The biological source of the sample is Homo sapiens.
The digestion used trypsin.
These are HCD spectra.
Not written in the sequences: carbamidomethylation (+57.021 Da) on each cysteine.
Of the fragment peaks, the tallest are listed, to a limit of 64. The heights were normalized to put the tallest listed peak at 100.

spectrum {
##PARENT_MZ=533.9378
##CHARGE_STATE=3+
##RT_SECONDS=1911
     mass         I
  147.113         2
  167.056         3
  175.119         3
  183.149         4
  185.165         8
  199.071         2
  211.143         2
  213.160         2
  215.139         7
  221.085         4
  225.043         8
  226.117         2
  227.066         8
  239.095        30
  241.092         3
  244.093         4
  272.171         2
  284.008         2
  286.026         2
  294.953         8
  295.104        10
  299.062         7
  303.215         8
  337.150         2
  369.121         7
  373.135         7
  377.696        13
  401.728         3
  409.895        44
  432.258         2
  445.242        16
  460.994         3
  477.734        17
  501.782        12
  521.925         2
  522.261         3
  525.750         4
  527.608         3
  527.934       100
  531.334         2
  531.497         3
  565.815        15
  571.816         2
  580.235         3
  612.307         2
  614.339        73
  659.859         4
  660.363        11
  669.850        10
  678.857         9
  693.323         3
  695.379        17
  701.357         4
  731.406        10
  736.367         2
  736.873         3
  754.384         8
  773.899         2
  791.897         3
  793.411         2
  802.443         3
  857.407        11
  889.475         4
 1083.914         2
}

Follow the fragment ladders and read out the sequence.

At charge 3+, a precursor m/z of 533.9378 gives a neutral mass of 1598.792 Da.

y series, reading in from the C-terminus, initial value water plus a proton (19.018):
y1 175.119: +156.101 = R
y2 303.215: +128.096 = K
y3 432.258: +129.043 = E
y4 531.334: +99.076 = V
y5 660.363: +129.029 = E
y6 731.406: +71.043 = A
y7 802.443: +71.037 = A
y8 889.475: +87.032 = S
MH+ - last y ion: 710.32 = an unread stretch

Beginning at a proton (1.007), read the b ions from the N-terminus:
b2 244.093: +243.086 = a gap, perhaps D + Q, or E + N, or G + W
b3 373.135: +129.042 = maybe E

Between the cleavages of b 373.135 and y 889.475, by the precursor mass: 338.20 = an unread stretch

Result: {243.086}{129.042}{338.20}SAAEVEKR, incomplete where a mass is shown.

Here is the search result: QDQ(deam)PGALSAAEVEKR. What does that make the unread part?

QD accounts for the 243.086 gap (calc. 243.086).
Q(deam) accounts for the 129.042 gap (calc. 129.043).
PGAL accounts for the 338.20 gap (calc. 338.195).
The whole peptide comes to 1598.790 Da, against 1598.792 measured.

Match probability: 98%
Peaks accounted for:
y1 175.119
int. PGA 226.117
b2-NH3 227.066
b2 244.093
y2 303.215
b3 373.135
y7^2 401.728
y12^3 409.895
y3 432.258
y8^2 445.242
y9^2 501.782
prec-H2O^3 527.934
y4 531.334
y11^2 565.815
b6-H2O 580.235
y12^2 614.339
y5 660.363
y13-H2O^2 669.850
y13^2 678.857
b7-H2O 693.323
y6 731.406
y14^2 736.367
y14^2 iso1 736.873
y7 802.443
y8 889.475